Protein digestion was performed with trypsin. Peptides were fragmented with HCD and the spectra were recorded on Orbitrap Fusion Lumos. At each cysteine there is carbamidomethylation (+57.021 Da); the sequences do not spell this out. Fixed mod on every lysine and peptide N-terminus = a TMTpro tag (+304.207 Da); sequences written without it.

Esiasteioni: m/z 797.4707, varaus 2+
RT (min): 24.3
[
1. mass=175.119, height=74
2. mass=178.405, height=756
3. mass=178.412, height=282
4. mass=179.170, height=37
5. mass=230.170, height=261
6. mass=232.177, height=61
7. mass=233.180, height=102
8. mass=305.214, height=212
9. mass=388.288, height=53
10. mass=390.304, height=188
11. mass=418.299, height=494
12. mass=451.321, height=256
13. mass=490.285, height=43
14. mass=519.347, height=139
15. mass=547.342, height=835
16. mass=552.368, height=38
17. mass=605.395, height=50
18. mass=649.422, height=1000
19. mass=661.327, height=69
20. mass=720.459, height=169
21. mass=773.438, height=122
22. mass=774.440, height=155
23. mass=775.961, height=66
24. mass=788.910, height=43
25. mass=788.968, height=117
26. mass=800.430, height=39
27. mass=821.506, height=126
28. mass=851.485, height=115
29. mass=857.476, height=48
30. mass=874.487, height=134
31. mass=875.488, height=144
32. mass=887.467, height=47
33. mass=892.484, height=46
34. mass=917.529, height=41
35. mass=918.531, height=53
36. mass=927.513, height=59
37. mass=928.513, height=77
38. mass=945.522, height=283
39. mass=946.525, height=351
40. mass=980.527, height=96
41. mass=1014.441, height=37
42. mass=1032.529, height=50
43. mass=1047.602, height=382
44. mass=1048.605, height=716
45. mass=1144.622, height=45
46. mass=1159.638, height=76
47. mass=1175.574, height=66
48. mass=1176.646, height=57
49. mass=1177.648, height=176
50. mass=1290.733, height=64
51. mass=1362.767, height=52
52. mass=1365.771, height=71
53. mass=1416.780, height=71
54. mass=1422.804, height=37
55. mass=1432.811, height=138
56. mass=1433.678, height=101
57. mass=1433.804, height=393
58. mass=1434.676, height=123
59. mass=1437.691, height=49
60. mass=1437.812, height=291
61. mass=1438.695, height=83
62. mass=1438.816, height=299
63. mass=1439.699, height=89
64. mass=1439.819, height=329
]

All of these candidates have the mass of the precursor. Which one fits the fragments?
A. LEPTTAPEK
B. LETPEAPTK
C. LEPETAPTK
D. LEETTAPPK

LEPETAPTK, candidate C. How many b and y ions match? 6 for A, 10 for B, 12 for C and 5 for D.

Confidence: 99%
Peak assignments:
m/z 451.321: y(1)
m/z 552.368: y(2)
m/z 649.422: y(3)
m/z 720.459: y(4)
m/z 821.506: y(5)
m/z 1047.602: y(7)
m/z 1176.646: y(8)
m/z 418.299: b(1)
m/z 547.342: b(2)
m/z 773.438: b(4)
m/z 874.487: b(5)
m/z 945.522: b(6)
m/z 927.513: b(6)-H2O
m/z 390.304: a(1)
m/z 519.347: a(2)
m/z 917.529: a(6)
m/z 305.214: intact tag
m/z 875.488: b(5) isotope